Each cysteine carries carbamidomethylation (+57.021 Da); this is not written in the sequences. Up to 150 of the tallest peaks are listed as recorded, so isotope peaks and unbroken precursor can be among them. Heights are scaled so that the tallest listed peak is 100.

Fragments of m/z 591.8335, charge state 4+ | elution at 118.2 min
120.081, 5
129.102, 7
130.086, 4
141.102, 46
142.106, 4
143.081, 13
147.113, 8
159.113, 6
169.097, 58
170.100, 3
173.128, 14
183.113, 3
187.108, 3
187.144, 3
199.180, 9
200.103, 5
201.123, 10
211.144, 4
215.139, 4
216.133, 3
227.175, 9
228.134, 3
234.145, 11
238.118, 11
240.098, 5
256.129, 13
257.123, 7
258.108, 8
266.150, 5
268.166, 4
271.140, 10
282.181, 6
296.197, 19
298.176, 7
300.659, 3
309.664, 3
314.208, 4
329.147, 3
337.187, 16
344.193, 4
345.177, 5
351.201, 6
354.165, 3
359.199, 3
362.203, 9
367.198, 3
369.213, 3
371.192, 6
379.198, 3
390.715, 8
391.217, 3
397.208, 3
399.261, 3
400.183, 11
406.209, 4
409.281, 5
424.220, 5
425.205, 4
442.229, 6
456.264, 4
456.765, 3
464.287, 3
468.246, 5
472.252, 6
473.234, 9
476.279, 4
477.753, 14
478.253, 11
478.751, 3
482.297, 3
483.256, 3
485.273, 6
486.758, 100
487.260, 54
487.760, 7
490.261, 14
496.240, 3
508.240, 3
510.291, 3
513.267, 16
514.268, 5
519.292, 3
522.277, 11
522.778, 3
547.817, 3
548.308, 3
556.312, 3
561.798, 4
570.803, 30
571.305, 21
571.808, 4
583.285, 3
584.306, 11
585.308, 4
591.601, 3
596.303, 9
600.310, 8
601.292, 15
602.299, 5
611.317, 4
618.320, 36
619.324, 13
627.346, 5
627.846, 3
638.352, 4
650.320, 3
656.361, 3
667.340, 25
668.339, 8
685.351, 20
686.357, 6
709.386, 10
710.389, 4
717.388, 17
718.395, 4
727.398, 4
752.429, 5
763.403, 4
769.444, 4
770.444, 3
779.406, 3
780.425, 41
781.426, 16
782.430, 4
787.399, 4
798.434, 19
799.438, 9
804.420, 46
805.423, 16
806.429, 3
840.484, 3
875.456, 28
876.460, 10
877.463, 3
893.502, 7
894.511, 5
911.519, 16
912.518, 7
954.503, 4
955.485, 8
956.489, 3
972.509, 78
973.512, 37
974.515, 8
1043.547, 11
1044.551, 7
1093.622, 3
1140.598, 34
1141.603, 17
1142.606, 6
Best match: AAQELATLLLSLPAPASVQQQSK [high, 99%]
Mods: none | Chemical formula: C104H178N28O34 | Theoretical neutral mass: 2363.3060 Da | Matched intensity: 91% | Backbone bonds with an ion: 20 of 22 | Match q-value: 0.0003 | Stretches of unproven order: L10-S11
Peak labels:
| m/z | ion |
|---|---|
| 147.113 | y1 |
| 234.145 | y2 |
| 362.203 | y3 |
| 490.261 | y4 |
| 618.320 | y5 |
| 309.664 | y5++ |
| 717.388 | y6 |
| 359.199 | y6++ |
| 804.420 | y7 |
| 875.456 | y8 |
| 972.509 | y9 |
| 486.758 | y9++ |
| 1043.547 | y10 |
| 522.277 | y10++ |
| 1140.598 | y11 |
| 570.803 | y11++ |
| 627.346 | y12++ |
| 727.398 | y14++ |
| 840.484 | y16++ |
| 143.081 | b2 |
| 271.140 | b3 |
| 400.183 | b4 |
| 513.267 | b5 |
| 584.306 | b6 |
| 685.351 | b7 |
| 798.434 | b8 |
| 911.519 | b9 |
| 129.102 | y1-H2O |
| 130.086 | y1-NH3 |
| 216.133 | y2-H2O |
| 344.193 | y3-H2O |
| 345.177 | y3-NH3 |
| 472.252 | y4-H2O |
| 473.234 | y4-NH3 |
| 600.310 | y5-H2O |
| 601.292 | y5-NH3 |
| 300.659 | y5-H2O++ |
| 787.399 | y7-NH3 |
| 954.503 | y9-H2O |
| 955.485 | y9-NH3 |
| 477.753 | y9-H2O++ |
| 561.798 | y11-H2O++ |
| 496.240 | b5-NH3 |
| 667.340 | b7-H2O |
| 780.425 | b8-H2O |
| 893.502 | b9-H2O |
| 1093.622 | b11-H2O |
| 485.273 | a5 |
| 556.312 | a6 |
| 770.444 | a8 |
| 141.102 | int PA-CO |
| 159.113 | int SV-CO |
| 169.097 | int PA |
| 173.128 | int LS-CO |
| 183.113 | int LS-H2O |
| 187.108 | int SV |
| 187.144 | int TL-CO |
| 199.180 | int LL-CO |
| 200.103 | int AQ |
| 201.123 | int LS |
| 211.144 | int LP |
| 215.139 | int TL |
| 227.175 | int LL |
| 228.134 | int VQ |
| 238.118 | int PAS-H2O |
| 240.098 | int QE-H2O |
| 256.129 | int PAS |
| 257.123 | int QQ |
| 258.108 | int QE |
| 266.150 | int PAP |
| 282.181 | int LPA |
| 296.197 | int LLS-H2O |
| 298.176 | int SLP |
| 314.208 | int LLS |
| 329.147 | int AQE |
| 337.187 | int PAPA |
| 369.213 | int SLPA |
| 371.192 | int QEL |
| 399.261 | int LATL |
| 424.220 | int PAPAS |
| 442.229 | int AQEL |
| 483.256 | int PASVQ |
| 611.317 | int PASVQQ |
| 142.106 | int PA-CO iso1 |
| 170.100 | int PA iso1 |
| 478.253 | y9-H2O++ iso1 |
| 478.751 | y9-H2O++ iso2 |
| 487.260 | y9++ iso1 |
| 487.760 | y9++ iso2 |
| 514.268 | b5 iso1 |
| 522.778 | y10++ iso1 |
| 571.305 | y11++ iso1 |
| 571.808 | y11++ iso2 |
| 585.308 | b6 iso1 |
| 602.299 | y5-NH3 iso1 |
| 619.324 | y5 iso1 |
| 627.846 | y12++ iso1 |
| 668.339 | b7-H2O iso1 |
| 686.357 | b7 iso1 |
| 718.395 | y6 iso1 |
| 781.426 | b8-H2O iso1 |
| 782.430 | b8-H2O iso2 |
| 799.438 | b8 iso1 |
| 805.423 | y7 iso1 |
| 806.429 | y7 iso2 |
| 876.460 | y8 iso1 |
| 877.463 | y8 iso2 |
| 894.511 | b9-H2O iso1 |
| 912.518 | b9 iso1 |
| 956.489 | y9-NH3 iso1 |
| 973.512 | y9 iso1 |
| 974.515 | y9 iso2 |
| 1044.551 | y10 iso1 |
| 1141.603 | y11 iso1 |
| 1142.606 | y11 iso2 |

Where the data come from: Proteins were digested with trypsin. Which instrument and fragmentation? Orbitrap Exploris 480 and HCD.